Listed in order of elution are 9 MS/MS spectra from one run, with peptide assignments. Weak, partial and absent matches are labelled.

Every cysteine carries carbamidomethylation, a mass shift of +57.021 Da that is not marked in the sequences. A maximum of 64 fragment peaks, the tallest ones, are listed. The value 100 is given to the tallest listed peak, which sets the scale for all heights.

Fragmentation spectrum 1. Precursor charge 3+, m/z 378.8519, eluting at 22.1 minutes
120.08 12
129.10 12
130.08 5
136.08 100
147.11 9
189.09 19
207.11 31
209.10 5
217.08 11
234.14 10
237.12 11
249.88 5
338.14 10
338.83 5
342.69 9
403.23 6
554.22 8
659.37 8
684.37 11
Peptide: none found

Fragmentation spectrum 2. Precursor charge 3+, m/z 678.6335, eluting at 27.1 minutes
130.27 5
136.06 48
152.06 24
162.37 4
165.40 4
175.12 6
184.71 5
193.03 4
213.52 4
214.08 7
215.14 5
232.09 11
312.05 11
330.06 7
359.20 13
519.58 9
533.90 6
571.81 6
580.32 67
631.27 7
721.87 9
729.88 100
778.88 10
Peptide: SGSMDPSGAHPSVRQT(+79.97)PSR (confidence 30%) or SGSMDPSGAHPS(+79.97)VRQTPSR (confidence 15%) or SGSMDPS(+79.97)GAHPSVRQTPSR (confidence 15%)
The doubt is over which residue is modified.
Annotation (first sequence):
* 175.12 = y1
* 214.08 = b3-H2O
* 232.09 = b3
* 359.20 = y3
* 729.88 = y14-H3PO4^2
* 778.88 = y14^2

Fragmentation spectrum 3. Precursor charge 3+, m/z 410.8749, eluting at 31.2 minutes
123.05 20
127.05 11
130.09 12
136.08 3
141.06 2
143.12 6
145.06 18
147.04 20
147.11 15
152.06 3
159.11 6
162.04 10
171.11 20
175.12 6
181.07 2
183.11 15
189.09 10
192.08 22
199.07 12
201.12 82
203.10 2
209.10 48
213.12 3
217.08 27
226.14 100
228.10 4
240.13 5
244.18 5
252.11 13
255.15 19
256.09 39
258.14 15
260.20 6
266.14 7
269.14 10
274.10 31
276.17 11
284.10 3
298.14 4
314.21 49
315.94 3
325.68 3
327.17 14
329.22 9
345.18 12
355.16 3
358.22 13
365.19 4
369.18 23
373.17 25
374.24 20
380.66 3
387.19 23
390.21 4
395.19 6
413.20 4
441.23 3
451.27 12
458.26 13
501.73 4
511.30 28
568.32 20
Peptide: unknown

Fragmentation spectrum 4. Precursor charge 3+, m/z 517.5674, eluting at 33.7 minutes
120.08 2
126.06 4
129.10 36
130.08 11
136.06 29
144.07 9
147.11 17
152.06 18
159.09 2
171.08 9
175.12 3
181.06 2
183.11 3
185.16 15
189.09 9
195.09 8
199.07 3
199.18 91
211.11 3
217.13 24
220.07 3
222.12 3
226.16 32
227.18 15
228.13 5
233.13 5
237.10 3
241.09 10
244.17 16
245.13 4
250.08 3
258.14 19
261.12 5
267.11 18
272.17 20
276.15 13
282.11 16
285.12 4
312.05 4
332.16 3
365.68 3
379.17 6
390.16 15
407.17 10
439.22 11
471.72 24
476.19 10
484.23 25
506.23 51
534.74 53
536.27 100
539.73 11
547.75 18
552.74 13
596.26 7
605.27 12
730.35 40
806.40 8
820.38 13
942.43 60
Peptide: ILNTS(+79.97)PDGHPYEK (confidence 99%)
Modifications: phosphorylation on S5
Share of listed intensity explained: 54%
Protein: Zinc finger protein 239 (ZNF239, Q16600)
Location: 187-199
Order taken from the database: N3-S5, P6-D7, G8-H9
Annotation:
* 129.10 = y1-H2O
* 147.11 = y1
* 195.09 = internal-GH
* 199.18 = a2
* 211.11 = y3-H2O^2
* 227.18 = b2
* 228.13 = internal-LN
* 233.13 = internal-PY-CO
* 258.14 = y2-H2O
* 261.12 = internal-PY
* 276.15 = y2
* 365.68 = y6^2
* 390.16 = internal-PYE
* 407.17 = internal-PDGH
* 439.22 = y3
* 471.72 = y8^2
* 506.23 = y9-H3PO4^2
* 536.27 = y4
* 730.35 = y6
* 942.43 = y8

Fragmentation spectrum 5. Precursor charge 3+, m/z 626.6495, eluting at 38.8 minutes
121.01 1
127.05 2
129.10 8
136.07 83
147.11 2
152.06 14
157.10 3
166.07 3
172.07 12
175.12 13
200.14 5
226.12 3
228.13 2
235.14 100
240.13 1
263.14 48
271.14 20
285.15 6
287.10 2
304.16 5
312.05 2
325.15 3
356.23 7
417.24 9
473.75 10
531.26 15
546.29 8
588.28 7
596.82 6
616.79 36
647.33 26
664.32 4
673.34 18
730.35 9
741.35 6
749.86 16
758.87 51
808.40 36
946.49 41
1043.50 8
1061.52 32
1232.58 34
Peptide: no confident match

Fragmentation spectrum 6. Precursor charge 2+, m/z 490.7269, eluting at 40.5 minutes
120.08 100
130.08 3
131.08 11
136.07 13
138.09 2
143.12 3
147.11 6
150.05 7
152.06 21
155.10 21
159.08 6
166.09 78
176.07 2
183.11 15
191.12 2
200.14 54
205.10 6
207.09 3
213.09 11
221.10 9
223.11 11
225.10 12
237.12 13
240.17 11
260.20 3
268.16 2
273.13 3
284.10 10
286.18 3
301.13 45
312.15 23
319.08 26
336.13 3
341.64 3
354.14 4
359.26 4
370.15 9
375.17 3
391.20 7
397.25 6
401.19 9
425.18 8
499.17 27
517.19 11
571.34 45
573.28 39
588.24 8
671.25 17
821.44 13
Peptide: unassigned

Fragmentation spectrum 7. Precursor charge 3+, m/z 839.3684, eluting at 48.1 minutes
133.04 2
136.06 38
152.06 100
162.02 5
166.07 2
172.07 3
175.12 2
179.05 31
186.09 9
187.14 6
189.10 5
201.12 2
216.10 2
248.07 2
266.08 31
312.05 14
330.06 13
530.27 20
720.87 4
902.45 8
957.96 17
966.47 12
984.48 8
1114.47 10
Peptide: no reliable match

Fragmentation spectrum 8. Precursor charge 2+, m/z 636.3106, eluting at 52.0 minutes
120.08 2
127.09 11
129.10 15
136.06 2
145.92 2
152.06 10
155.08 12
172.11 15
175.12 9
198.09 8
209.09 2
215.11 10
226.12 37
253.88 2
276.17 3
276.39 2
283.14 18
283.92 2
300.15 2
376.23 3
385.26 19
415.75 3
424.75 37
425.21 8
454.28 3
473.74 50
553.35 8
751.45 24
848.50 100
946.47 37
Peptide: unassigned

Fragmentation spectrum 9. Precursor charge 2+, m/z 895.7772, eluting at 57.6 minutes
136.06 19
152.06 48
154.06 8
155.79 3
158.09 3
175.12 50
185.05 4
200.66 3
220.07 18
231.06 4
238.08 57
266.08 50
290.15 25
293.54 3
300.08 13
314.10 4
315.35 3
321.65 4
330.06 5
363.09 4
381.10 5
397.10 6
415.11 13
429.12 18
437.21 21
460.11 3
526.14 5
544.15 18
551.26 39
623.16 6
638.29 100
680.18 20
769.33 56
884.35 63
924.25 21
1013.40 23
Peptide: unknown

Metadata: In terms of species, the sample is from Homo sapiens. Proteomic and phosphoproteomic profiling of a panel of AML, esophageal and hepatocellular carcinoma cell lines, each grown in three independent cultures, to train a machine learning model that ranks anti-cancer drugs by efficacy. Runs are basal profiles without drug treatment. The sample: material: cancer cell line. Digestion enzyme: trypsin. Run on Q Exactive Plus.